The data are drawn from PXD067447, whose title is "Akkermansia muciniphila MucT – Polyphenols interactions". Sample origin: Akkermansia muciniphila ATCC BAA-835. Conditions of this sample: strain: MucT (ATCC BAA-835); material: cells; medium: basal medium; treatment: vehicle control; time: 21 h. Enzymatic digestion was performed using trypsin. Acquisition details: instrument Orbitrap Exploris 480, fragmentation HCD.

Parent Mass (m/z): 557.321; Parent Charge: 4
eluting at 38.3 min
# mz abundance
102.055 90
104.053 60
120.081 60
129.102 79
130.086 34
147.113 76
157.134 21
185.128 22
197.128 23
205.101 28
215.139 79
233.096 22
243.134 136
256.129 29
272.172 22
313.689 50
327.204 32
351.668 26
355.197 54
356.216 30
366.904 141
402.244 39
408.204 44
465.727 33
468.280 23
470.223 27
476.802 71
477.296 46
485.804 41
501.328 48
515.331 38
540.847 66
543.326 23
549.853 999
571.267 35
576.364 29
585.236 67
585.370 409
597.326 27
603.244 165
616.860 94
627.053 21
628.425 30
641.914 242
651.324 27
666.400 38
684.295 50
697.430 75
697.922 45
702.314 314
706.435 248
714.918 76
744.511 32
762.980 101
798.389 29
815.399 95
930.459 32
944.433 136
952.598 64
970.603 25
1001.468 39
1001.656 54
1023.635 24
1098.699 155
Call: MTDPSAVLELAPGSILRLSKK [firm, 99%]
Modifications: none
Monoisotopic mass: 2225.2453 Da
Bond coverage: 11 of 20
Observed mass: 2225.255 Da
Order not fixed by the main ion series: M1-T2, P4-A6, G13-I15, L16-K20
Peak labels: 102.055 = imm E | 104.053 = imm M | 129.102 = y1-H2O+ | 130.086 = y1-NH3+ | 147.113 = y1+ | 157.134 = int. LA-CO | 185.128 = int. LA | 205.101 = a2+ | 215.139 = int. LE-CO | 233.096 = b2+ | 243.134 = int. LE | 256.129 = int. PSA | 355.197 = int. PSAV | 356.216 = int. LEL | 366.904 = y10+++ | 468.280 = int. PSAVL | 501.328 = y9++ | 540.847 = y10-H2O++ | 549.853 = y10++ | 576.364 = y11-H2O++ | 585.236 = b6-H2O+ | 585.370 = y11++ | 597.326 = int. PSAVLE | 603.244 = b6+ | 627.053 = y18+++ | 641.914 = y12++ | 697.430 = y13-H2O++ | 697.922 = y13-NH3++ | 702.314 = b7+ | 706.435 = y13++ | 744.511 = y6+ | 762.980 = y14++ | 815.399 = b8+ | 944.433 = b9+ | 1001.656 = y9+ | 1098.699 = y10+